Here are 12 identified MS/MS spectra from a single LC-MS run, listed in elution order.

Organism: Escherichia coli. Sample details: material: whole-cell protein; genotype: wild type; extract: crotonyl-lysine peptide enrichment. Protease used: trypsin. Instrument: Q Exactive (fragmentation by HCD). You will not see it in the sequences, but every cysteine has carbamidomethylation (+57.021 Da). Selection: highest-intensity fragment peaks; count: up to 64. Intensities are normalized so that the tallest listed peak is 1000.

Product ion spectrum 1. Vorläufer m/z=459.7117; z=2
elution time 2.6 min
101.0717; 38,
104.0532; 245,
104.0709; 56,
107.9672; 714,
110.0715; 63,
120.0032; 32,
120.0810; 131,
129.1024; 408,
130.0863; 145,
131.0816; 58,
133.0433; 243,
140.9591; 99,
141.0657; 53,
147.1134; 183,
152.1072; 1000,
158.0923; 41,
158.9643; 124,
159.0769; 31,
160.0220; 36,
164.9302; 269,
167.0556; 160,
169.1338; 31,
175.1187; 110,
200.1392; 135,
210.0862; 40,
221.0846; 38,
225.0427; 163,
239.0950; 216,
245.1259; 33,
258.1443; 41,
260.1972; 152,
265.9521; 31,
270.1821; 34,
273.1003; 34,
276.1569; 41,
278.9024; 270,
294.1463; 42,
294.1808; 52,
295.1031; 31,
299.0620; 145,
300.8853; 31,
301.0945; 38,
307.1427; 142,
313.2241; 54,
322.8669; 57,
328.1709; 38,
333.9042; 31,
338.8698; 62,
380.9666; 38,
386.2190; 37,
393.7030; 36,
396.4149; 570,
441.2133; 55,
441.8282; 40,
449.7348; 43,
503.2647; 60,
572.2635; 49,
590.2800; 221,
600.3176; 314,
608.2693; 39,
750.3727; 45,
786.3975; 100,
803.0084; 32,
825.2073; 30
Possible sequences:
1. GTCPK(cr)CK (strong, 90%)
Modifications: crotonylation on K5
Explained intensity: 21%
From protein: Methionine--tRNA ligase (metG, Q8X7E7)
Residues whose order the peaks leave open: G1-T2
Explained peaks: 147.11 (y1), 307.14 (y2), 503.26 (y3), 600.32 (y4), 159.08 (b2), 129.10 (y1-H2O), 130.09 (y1-NH3), 141.07 (b2-H2O), 301.09 (b3-H2O), 131.08 (a2), 133.04 (imm(C(cam)))

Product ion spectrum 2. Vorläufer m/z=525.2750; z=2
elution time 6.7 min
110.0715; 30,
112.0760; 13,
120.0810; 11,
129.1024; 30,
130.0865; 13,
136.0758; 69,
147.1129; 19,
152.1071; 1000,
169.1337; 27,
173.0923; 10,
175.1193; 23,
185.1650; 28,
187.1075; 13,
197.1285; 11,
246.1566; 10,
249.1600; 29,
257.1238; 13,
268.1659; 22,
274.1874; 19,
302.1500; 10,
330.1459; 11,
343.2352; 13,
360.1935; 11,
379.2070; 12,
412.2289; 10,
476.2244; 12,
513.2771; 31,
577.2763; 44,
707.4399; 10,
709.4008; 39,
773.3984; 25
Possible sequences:
1. IYK(cr)TGM(ox)PR (strong, 90%)
Modifications: crotonylation on K3 and oxidation on M6
Explained intensity: 17%
From protein: L-threonine dehydratase catabolic TdcB (tdcB, P0AGF8)
Residues whose order the peaks leave open: I1-Y2, G5-P7
Explained peaks: 175.12 (y1), 476.22 (y4), 577.28 (y5), 773.40 (y6), 412.23 (y4-CH4SO), 513.28 (y5-CH4SO), 709.40 (y6-CH4SO), 249.16 (a2), 136.08 (imm(Y))

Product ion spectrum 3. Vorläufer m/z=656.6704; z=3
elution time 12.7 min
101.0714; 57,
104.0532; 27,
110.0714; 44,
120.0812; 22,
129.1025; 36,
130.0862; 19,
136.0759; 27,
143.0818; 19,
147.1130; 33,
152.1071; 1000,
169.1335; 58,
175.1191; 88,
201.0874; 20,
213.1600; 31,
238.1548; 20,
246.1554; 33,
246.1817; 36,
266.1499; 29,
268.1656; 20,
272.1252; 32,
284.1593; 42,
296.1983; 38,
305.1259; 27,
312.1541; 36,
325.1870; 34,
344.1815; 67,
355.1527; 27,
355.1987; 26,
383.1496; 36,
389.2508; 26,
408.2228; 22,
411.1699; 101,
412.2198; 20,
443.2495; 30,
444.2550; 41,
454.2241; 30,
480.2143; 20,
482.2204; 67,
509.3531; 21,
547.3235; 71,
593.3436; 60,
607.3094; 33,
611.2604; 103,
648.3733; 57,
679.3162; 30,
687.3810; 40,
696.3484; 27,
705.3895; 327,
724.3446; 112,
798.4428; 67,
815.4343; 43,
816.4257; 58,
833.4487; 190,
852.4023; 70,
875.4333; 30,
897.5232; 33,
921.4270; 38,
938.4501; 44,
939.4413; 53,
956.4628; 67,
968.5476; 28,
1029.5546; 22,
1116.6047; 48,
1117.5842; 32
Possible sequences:
1. MGGHVEIQSK(cr)QGTGTTIR (very strong, 99%)
Modifications: crotonylation on K10
Explained intensity: 42%
From protein: Chemotaxis protein CheA (cheA, P07363)
Residues whose order the peaks leave open: M1-H4, G14-T15, T16-I17
Explained peaks: 175.12 (y1), 389.25 (y3), 547.32 (y5), 648.37 (y6), 705.39 (y7), 833.45 (y8), 1116.60 (y10), 383.15 (b4), 482.22 (b5), 611.26 (b6), 724.34 (b7), 852.40 (b8), 939.44 (b9), 687.38 (y7-H2O), 815.43 (y8-H2O), 816.43 (y8-NH3), 408.22 (y8-H2O++), 921.43 (b9-H2O), 355.15 (a4), 454.22 (a5), 696.35 (a7), 412.22 (int QSK(cr)), 101.07 (imm(Q)), 104.05 (imm(M)), 110.07 (imm(H))

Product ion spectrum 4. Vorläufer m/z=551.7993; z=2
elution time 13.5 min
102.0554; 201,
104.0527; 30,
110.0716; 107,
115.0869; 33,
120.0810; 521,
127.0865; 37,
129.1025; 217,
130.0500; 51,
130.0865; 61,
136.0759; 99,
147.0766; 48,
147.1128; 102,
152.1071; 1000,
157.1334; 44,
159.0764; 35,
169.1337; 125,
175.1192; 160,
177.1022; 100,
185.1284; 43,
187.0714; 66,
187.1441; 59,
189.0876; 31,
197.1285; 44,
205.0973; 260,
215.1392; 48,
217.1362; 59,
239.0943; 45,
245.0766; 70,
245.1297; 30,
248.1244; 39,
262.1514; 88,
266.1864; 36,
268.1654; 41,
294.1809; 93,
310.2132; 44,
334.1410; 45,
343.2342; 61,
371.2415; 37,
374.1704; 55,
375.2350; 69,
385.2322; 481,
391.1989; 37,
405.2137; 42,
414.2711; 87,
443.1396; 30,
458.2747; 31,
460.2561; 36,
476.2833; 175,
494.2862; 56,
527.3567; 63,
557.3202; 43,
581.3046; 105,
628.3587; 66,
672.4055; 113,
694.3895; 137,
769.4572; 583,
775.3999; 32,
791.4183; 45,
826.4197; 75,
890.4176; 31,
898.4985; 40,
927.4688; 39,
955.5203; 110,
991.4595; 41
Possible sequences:
1. FGEPK(cr)TLSR (very strong, 99%)
Modifications: crotonylation on K5
Explained intensity: 49%
From protein: Periplasmic chaperone PpiD (ppiD, P0ADY1)
Residues whose order the peaks leave open: none
Explained peaks: 175.12 (y1), 262.15 (y2), 375.24 (y3), 476.28 (y4), 672.41 (y5), 769.46 (y6), 385.23 (y6++), 898.50 (y7), 955.52 (y8), 205.10 (b2), 334.14 (b3), 458.27 (y4-H2O), 177.10 (a2), 159.08 (int GE-CO), 187.07 (int GE), 187.14 (int TL-CO), 197.13 (int TL-H2O), 215.14 (int TL), 266.19 (int PK(cr)-CO), 294.18 (int PK(cr)), 102.06 (imm(E)), 120.08 (imm(F))

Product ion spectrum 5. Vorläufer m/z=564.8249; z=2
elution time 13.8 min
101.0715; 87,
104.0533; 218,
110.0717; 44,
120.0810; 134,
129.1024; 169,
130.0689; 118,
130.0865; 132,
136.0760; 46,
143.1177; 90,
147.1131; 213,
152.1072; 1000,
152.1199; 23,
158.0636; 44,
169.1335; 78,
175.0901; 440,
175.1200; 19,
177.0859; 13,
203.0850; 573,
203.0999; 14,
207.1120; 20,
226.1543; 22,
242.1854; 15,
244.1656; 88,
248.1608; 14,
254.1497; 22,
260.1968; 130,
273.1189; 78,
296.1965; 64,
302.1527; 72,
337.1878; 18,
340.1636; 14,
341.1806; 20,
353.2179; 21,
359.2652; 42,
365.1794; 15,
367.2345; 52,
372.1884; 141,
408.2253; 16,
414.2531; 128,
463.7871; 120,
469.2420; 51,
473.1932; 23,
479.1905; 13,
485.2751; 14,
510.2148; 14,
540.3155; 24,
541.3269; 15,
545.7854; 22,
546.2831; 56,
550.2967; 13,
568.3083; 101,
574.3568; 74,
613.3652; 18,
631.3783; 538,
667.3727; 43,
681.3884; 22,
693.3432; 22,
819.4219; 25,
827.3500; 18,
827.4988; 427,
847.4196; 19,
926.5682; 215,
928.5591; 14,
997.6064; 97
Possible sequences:
1. MAVK(cr)GSQVIK (very strong, 99%)
Modifications: crotonylation on K4
Explained intensity: 65%
From protein: Translation initiation factor IF-2 (infB, P0A706)
Residues whose order the peaks leave open: S6-Q7
Explained peaks: 147.11 (y1), 260.20 (y2), 359.27 (y3), 574.36 (y5), 631.38 (y6), 827.50 (y7), 414.25 (y7++), 926.57 (y8), 463.79 (y8++), 997.61 (y9), 203.09 (b2), 302.15 (b3), 129.10 (y1-H2O), 130.09 (y1-NH3), 242.19 (y2-H2O), 613.37 (y6-H2O), 175.09 (a2), 226.15 (int K(cr)G-CO), 254.15 (int K(cr)G), 273.12 (int GSQ), 296.20 (int VK(cr)), 341.18 (int K(cr)GS), 353.22 (int VK(cr)G), 367.23 (int AVK(cr)), 372.19 (int GSQV), 469.24 (int K(cr)GSQ), 101.07 (imm(Q)), 104.05 (imm(M))

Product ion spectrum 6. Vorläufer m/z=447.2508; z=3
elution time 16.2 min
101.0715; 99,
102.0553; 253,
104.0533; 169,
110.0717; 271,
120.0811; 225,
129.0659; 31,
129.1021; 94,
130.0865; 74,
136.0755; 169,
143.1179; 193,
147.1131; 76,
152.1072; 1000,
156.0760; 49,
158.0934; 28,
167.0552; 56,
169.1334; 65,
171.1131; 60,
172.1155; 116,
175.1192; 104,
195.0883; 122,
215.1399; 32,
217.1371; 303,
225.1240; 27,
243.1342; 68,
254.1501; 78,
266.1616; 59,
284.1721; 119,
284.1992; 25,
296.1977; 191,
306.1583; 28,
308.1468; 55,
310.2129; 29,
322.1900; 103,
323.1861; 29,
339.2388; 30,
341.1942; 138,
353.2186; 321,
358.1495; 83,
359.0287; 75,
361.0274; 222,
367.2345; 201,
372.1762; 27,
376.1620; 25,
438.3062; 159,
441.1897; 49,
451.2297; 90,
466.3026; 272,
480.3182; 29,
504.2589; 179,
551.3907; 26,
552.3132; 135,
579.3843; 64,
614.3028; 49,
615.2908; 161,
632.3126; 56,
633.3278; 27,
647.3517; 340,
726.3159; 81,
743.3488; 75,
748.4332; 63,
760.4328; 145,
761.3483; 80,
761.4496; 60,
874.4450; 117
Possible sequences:
1. VK(cr)GILEQYGHK (very strong, 99%)
Modifications: crotonylation on K2
Explained intensity: 44%
From protein: Pyruvate formate-lyase 1-activating enzyme (pflA, P0A9N6)
Residues whose order the peaks leave open: V1-K2
Explained peaks: 147.11 (y1), 284.17 (y2), 341.19 (y3), 504.26 (y4), 632.31 (y5), 874.45 (y7), 296.20 (b2), 353.22 (b3), 466.30 (b4), 579.38 (b5), 129.10 (y1-H2O), 130.09 (y1-NH3), 266.16 (y2-H2O), 615.29 (y5-NH3), 308.15 (y5-NH3++), 743.35 (y6-H2O), 372.18 (y6-H2O++), 438.31 (a4), 551.39 (a5), 284.20 (int GIL), 358.15 (int YGH), 367.23 (int K(cr)GI), 480.32 (int K(cr)GIL), 101.07 (imm(Q)), 102.06 (imm(E)), 110.07 (imm(H)), 136.08 (imm(Y))

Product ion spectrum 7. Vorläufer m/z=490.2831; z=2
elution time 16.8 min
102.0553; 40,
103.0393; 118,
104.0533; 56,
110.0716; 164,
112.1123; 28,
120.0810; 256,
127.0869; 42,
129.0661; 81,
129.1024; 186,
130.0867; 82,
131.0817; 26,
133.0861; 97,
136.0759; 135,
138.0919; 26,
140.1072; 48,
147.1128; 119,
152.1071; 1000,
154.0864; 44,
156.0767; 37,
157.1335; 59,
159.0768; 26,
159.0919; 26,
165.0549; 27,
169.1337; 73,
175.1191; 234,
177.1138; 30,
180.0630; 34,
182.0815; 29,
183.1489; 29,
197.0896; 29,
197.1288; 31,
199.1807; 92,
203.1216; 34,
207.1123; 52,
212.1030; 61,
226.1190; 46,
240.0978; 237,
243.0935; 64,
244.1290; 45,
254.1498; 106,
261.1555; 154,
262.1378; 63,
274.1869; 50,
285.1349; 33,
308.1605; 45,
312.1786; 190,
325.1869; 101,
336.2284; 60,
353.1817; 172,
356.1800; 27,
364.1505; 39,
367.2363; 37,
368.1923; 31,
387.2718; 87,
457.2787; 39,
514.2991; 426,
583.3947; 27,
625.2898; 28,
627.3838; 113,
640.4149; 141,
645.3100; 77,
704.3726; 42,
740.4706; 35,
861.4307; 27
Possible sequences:
1. (pyro)-QQLIGK(cr)NK (very strong, 99%)
Modifications: cyclisation to pyroglutamate on the N-terminus and crotonylation on K6
Explained intensity: 31%
From protein: 3-octaprenyl-4-hydroxybenzoate carboxy-lyase (ubiD, P58194)
Residues whose order the peaks leave open: Q1-Q2
Explained peaks: 147.11 (y1), 261.16 (y2), 457.28 (y3), 514.30 (y4), 627.38 (y5), 740.47 (y6), 240.10 (b2), 353.18 (b3), 129.10 (y1-H2O), 130.09 (y1-NH3), 244.13 (y2-NH3), 212.10 (a2), 325.19 (a3), 367.24 (int IGK(cr)), 368.19 (int GK(cr)N)

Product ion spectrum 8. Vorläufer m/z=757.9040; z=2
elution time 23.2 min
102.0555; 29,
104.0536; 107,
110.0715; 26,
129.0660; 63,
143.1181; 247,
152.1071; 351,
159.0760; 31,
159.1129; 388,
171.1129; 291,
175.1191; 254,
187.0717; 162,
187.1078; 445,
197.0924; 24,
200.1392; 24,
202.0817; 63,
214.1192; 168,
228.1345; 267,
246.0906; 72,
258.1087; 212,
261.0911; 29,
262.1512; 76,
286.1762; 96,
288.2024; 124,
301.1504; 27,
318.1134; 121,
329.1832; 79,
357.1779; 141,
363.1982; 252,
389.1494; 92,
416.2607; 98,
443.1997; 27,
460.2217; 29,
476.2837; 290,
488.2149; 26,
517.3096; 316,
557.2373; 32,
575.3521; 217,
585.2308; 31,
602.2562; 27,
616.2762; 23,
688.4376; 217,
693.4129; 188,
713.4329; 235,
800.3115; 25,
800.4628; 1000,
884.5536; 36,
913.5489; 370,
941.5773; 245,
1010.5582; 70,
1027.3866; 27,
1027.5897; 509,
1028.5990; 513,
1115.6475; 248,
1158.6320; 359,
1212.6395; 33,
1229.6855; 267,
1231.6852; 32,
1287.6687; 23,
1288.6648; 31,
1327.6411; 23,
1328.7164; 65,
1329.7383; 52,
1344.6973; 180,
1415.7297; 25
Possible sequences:
1. VAGEMNLSK(cr)TQLR (very strong, 99%)
Modifications: crotonylation on K9
Explained intensity: 61%
From protein: RNA chaperone ProQ (proQ, Q8XCM4)
Residues whose order the peaks leave open: none
Explained peaks: 175.12 (y1), 288.20 (y2), 416.26 (y3), 517.31 (y4), 713.43 (y5), 800.46 (y6), 913.55 (y7), 1027.59 (y8), 1158.63 (y9), 1287.67 (y10), 1344.70 (y11), 1415.73 (y12), 171.11 (b2), 228.13 (b3), 357.18 (b4), 488.21 (b5), 602.26 (b6), 1010.56 (y8-NH3), 585.23 (b6-NH3), 143.12 (a2), 200.14 (a3), 329.18 (a4), 460.22 (a5), 129.07 (int AG), 159.08 (int GE-CO), 187.07 (int GE), 246.09 (int MN), 258.11 (int AGE), 261.09 (int EM), 318.11 (int GEM), 389.15 (int AGEM), 102.06 (imm(E)), 104.05 (imm(M)), 1028.60 (y8 isotope), 1288.66 (y10 isotope)

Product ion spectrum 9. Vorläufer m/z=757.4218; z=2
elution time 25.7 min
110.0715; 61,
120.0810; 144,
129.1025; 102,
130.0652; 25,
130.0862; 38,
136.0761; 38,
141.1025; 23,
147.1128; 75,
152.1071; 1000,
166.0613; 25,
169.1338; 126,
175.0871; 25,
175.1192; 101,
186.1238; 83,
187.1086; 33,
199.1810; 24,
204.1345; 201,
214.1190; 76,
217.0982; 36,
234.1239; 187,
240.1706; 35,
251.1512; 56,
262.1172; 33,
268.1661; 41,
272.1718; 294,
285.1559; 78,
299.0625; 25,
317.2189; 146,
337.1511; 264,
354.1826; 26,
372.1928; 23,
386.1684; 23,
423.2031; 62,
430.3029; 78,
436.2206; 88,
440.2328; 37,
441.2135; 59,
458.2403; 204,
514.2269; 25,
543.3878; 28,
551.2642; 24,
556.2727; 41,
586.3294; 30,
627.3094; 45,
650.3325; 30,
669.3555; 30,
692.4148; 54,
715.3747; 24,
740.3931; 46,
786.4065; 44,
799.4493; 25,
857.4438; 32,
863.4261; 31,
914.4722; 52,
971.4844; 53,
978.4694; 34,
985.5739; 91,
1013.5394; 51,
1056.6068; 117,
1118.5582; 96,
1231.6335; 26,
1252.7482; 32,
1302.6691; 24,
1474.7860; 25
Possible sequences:
1. NFK(cr)AGEQQIIIGK (very strong, 99%)
Modifications: crotonylation on K3
Explained intensity: 33%
From protein: Lipoprotein-releasing system transmembrane protein LolE (lolE, P75958)
Residues whose order the peaks leave open: N1-F2, G5-Q8
Explained peaks: 147.11 (y1), 204.13 (y2), 317.22 (y3), 430.30 (y4), 543.39 (y5), 985.57 (y9), 1056.61 (y10), 262.12 (b2), 458.24 (b3), 129.10 (y1-H2O), 130.09 (y1-NH3), 186.12 (y2-H2O), 187.11 (y2-NH3), 440.23 (b3-H2O), 441.21 (b3-NH3), 234.12 (a2), 386.17 (int EQQ), 120.08 (imm(F))

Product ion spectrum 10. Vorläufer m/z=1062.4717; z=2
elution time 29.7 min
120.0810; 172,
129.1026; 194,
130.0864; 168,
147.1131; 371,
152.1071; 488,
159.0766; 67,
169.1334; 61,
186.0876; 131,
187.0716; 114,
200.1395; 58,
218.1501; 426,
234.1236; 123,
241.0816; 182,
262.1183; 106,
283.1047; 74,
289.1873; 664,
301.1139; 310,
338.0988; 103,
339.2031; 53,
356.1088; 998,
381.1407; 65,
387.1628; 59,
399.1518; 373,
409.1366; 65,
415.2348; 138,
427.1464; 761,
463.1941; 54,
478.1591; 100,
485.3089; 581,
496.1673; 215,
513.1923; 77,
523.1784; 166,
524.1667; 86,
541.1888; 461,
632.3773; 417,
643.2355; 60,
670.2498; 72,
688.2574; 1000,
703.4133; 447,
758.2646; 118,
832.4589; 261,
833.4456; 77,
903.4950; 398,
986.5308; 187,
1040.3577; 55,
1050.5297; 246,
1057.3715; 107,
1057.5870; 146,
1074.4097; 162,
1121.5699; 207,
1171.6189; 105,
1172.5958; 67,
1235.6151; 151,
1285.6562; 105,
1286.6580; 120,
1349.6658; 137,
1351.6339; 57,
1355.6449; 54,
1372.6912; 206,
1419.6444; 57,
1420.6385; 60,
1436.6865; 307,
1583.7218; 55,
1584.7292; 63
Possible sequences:
1. (pyro)-QEDANFSNNAM(ox)AEAFK(cr)AAK (very strong, 99%)
Modifications: cyclisation to pyroglutamate on the N-terminus, oxidation on M11 and crotonylation on K16
Explained intensity: 85%
From protein: Small ribosomal subunit protein bS1 (rpsA, P0AG69)
Residues whose order the peaks leave open: Q1-E2, S7-N8
Explained peaks: 147.11 (y1), 218.15 (y2), 289.19 (y3), 485.31 (y4), 632.38 (y5), 703.41 (y6), 832.46 (y7), 903.50 (y8), 1050.53 (y9), 1121.57 (y10), 1235.62 (y11), 1436.69 (y13), 241.08 (b2), 356.11 (b3), 427.15 (b4), 541.19 (b5), 688.26 (b6), 1074.41 (b10), 129.10 (y1-H2O), 130.09 (y1-NH3), 200.14 (y2-H2O), 986.53 (y9-CH4SO), 1171.62 (y11-CH4SO), 1285.66 (y12-CH4SO), 1372.69 (y13-CH4SO), 338.10 (b3-H2O), 409.14 (b4-H2O), 523.18 (b5-H2O), 524.17 (b5-NH3), 670.25 (b6-H2O), 758.26 (b7-NH3), 399.15 (a4), 513.19 (a5), 159.08 (int DA-CO), 186.09 (int AN), 187.07 (int DA), 234.12 (int NF-CO), 262.12 (int NF), 301.11 (int DAN), 339.20 (int K(cr)AA), 387.16 (int SNNA), 415.23 (int AFK(cr)), 463.19 (int NFSN), 120.08 (imm(F)), 1286.66 (y12-CH4SO isotope)

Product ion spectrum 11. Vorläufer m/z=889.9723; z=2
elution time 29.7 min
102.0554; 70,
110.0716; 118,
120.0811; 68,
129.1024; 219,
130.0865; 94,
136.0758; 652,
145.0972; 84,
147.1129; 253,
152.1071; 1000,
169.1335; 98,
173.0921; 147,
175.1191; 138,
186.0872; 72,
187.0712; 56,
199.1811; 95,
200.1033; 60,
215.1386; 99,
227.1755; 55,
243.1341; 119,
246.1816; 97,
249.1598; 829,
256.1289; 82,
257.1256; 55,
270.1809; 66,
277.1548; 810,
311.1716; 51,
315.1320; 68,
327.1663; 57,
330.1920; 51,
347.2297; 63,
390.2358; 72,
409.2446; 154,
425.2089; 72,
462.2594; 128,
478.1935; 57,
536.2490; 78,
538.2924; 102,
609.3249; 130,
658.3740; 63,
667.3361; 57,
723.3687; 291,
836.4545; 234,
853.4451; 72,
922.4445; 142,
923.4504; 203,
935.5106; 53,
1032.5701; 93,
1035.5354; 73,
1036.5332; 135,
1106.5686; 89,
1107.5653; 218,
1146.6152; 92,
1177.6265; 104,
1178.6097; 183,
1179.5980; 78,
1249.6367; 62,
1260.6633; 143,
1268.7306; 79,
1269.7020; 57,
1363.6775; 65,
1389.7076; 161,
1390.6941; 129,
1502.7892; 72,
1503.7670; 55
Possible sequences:
1. YLIENNK(cr)INAEYVK (very strong, 99%)
Modifications: crotonylation on K7
Explained intensity: 54%
From protein: Formate dehydrogenase, nitrate-inducible, major subunit (fdnG, P24183)
Residues whose order the peaks leave open: Y1-L2
Explained peaks: 147.11 (y1), 246.18 (y2), 409.24 (y3), 538.29 (y4), 609.32 (y5), 723.37 (y6), 836.45 (y7), 1032.57 (y8), 1146.62 (y9), 1260.66 (y10), 1389.71 (y11), 1502.79 (y12), 277.15 (b2), 390.24 (b3), 129.10 (y1-H2O), 130.09 (y1-NH3), 249.16 (a2), 186.09 (int NA), 199.18 (int LI-CO), 215.14 (int IE-CO), 227.18 (int LI), 243.13 (int IE), 311.17 (int NK(cr)), 315.13 (int NAE), 478.19 (int NAEY), 102.06 (imm(E)), 136.08 (imm(Y))

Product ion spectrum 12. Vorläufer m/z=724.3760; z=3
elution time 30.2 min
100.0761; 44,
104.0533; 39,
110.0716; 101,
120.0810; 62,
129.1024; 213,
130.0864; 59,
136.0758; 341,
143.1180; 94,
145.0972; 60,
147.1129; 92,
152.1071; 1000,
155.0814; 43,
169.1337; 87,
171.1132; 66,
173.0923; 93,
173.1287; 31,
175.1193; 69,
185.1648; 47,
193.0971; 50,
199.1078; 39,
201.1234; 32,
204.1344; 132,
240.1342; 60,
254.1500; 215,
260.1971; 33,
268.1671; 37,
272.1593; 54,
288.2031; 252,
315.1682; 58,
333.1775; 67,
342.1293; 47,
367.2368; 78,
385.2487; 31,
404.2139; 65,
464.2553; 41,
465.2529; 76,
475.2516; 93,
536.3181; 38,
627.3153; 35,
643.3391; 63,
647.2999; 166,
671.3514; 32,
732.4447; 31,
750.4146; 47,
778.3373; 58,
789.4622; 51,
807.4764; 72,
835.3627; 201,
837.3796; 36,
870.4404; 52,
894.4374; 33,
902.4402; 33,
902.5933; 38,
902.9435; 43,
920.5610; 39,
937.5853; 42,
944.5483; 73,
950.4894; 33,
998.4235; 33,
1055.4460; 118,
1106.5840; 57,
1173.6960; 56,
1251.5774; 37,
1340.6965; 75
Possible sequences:
1. ATVILAHTIK(cr)GYGMGDAAEGK (very strong, 99%)
Modifications: crotonylation on K10
Explained intensity: 49%
From protein: Pyruvate dehydrogenase E1 component (aceE, P0AFG9)
Residues whose order the peaks leave open: A1-T2, L5-T8, G15-D16
Explained peaks: 147.11 (y1), 204.13 (y2), 333.18 (y3), 404.21 (y4), 475.25 (y5), 647.30 (y7), 778.34 (y8), 835.36 (y9), 998.42 (y10), 1055.45 (y11), 1251.58 (y12), 950.49 (y18++), 173.09 (b2), 272.16 (b3), 385.25 (b4), 807.48 (b8), 920.56 (b9), 1173.70 (b11), 129.10 (y1-H2O), 130.09 (y1-NH3), 315.17 (y3-H2O), 155.08 (b2-H2O), 254.15 (b3-H2O), 367.24 (b4-H2O), 789.46 (b8-H2O), 145.10 (a2), 173.13 (int TV-CO), 201.12 (int TV), 104.05 (imm(M)), 110.07 (imm(H)), 136.08 (imm(Y))